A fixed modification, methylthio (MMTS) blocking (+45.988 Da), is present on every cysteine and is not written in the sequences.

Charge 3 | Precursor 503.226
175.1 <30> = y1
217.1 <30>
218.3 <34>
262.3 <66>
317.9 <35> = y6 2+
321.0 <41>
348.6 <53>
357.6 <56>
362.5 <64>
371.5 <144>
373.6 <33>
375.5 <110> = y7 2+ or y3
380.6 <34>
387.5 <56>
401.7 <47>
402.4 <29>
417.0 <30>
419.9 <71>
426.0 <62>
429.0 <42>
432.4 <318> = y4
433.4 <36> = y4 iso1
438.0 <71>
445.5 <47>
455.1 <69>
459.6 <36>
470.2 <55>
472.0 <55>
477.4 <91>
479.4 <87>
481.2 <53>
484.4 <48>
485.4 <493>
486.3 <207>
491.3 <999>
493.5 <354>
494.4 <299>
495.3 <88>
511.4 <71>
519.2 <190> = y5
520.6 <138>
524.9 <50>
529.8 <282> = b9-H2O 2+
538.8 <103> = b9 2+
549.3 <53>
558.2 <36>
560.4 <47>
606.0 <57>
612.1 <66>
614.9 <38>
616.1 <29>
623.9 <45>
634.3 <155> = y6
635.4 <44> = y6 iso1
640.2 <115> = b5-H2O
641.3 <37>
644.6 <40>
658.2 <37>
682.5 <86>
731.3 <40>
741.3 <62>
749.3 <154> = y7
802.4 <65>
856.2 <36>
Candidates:
  EDRQETDDSGLSR, 0.99
PTMs: none | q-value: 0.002 | Species: Bemisia tabaci | Termini: one end was not made by the enzyme | Order taken from the database: E1-T6, G10-S12

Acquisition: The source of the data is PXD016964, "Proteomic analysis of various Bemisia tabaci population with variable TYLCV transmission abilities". Source species: Bemisia tabaci. Digestion enzyme: trypsin. Recorded on LTQ Orbitrap Velos. Expect fragment mass errors of up to 0.5 m/z.